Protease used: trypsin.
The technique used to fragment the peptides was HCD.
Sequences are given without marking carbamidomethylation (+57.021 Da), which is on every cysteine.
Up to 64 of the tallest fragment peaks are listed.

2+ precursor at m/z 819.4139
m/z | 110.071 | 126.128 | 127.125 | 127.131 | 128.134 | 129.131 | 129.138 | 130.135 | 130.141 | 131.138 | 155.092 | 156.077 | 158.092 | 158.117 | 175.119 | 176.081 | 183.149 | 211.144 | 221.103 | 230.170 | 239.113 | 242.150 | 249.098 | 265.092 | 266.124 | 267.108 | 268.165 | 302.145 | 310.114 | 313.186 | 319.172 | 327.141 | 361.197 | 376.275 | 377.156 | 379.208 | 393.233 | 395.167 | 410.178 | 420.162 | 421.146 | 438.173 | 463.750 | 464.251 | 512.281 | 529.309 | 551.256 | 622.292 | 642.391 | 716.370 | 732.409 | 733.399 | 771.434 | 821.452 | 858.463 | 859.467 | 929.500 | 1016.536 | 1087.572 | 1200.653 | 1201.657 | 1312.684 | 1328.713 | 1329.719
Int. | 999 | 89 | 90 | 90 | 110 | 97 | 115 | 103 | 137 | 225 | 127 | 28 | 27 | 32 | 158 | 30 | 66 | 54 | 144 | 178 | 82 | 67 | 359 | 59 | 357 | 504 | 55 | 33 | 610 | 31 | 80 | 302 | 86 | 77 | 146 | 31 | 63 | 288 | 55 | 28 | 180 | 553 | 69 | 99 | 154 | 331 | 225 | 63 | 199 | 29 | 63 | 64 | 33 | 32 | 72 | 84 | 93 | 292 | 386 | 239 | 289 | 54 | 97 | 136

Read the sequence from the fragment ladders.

The precursor m/z of 819.4139 at charge 2+ translates to a neutral mass of 1636.813 Da.

Take water plus a proton (19.018) as the start and read the y series from the C-terminus:
y1 175.119: +156.101 = R
y3 319.172: +144.053 = a mass that would fit G + S
y5 529.309: +210.137 = a mass that would fit L/I + P
y6 642.391: +113.082 = L/I
y7 771.434: +129.043 = E
y8 858.463: +87.029 = S
y9 929.500: +71.037 = A
y10 1016.536: +87.036 = S
y11 1087.572: +71.036 = A
y12 1200.653: +113.081 = L/I
y13 1328.713: +128.060 = Q
Whole peptide (MH+) minus the last y ion: 309.11 = a stretch of undetermined residues

b series read N-terminus first; origin at a proton (1.007):
b ion 310.114: +309.107 = a stretch of undetermined residues
b ion 438.173: +128.059 = Q
b ion 551.256: +113.083 = L/I
b ion 622.292: +71.036 = A

That gives <309.107>QLASASEL<210.137><144.053>R; these steps do not settle the rest. Read L as L or I.

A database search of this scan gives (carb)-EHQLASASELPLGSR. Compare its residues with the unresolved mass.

309.107 = (carb)-EH (calculated 309.107)
210.137 = PL (calculated 210.137)
144.053 = GS (calculated 144.053)
Calculated mass 1636.817 Da; observed 1636.813 Da.

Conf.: near certain, 99%
Fragment assignments: y1 175.119; y3 319.172; y5 529.309; y6 642.391; y7 771.434; y8 858.463; y9 929.500; y10 1016.536; y11 1087.572; y12 1200.653; y13 1328.713; b2 310.114; b3 438.173; b4 551.256; b5 622.292; y1-NH3 158.092; y3-NH3 302.145; y5-NH3 512.281; b3-H2O 420.162; b3-NH3 421.146; a3 410.178; internal LP-CO 183.149; internal LP 211.144; internal QL 242.150; internal HQ 266.124; internal PLG 268.165; internal QLA 313.186; internal HQL 379.208; imm H 110.071; y12 M+1 1201.657; y13 M+1 1329.719